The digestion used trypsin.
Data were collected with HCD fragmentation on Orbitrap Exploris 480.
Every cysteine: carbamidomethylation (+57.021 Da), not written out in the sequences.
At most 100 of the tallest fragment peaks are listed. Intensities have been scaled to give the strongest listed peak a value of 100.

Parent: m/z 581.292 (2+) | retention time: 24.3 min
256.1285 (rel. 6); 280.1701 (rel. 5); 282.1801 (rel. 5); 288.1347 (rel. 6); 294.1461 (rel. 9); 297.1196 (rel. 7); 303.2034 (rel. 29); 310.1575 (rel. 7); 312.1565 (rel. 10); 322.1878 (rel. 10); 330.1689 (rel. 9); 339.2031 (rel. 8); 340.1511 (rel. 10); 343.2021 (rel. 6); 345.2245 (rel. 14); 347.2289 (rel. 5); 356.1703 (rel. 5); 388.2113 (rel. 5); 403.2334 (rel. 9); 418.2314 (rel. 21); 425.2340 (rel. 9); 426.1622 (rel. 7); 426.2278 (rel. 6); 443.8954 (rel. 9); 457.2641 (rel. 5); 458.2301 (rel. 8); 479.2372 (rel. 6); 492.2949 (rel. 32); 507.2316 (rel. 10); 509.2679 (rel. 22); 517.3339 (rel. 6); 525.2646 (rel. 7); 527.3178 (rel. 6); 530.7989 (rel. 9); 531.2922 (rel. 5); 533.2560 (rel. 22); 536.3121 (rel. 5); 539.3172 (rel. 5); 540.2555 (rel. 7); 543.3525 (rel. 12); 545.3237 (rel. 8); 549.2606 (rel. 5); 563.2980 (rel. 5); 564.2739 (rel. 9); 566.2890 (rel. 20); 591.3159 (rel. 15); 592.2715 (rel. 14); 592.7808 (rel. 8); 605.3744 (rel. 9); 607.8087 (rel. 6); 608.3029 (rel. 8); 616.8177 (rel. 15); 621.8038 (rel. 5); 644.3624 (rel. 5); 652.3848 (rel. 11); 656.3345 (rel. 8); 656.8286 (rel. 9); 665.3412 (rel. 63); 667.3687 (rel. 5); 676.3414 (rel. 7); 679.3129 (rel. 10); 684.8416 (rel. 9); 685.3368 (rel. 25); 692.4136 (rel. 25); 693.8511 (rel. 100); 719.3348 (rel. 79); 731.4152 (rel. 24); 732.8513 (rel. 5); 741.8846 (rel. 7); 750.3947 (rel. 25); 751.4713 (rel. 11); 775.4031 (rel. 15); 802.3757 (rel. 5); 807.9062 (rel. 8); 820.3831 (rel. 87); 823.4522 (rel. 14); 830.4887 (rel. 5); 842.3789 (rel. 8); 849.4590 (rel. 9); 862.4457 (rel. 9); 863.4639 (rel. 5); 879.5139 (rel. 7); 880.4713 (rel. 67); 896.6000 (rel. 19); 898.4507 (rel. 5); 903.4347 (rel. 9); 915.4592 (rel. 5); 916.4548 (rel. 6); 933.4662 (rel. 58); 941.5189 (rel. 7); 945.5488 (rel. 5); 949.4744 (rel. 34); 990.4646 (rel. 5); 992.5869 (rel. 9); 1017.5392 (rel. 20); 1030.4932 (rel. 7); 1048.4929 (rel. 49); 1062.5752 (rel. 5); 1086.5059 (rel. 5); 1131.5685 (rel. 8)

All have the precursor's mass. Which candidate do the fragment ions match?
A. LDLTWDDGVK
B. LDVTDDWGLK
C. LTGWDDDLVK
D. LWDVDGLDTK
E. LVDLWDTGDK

Answer: A, LDLTWDDGVK. Matching b and y ions: 7 for A, 2 for B, 1 for C, 1 for D and 1 for E.

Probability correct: 99%
Peak annotations:
820.3831 → y7
719.3348 → y6
933.4662 → y8
1048.4929 → y9
303.2034 → y3
533.2560 → y5
418.2314 → y4
458.2301 → y8-H2O²⁺
802.3757 → y7-H2O
915.4592 → y8-H2O
Probably co-isolated: EDLGPTNHGMSLFVAR, 3+, precursor 581.96. Ions: y3 345.2245, y4 492.2949, y5 605.3744, y7 823.4522, y8 880.4713, y10 1131.5685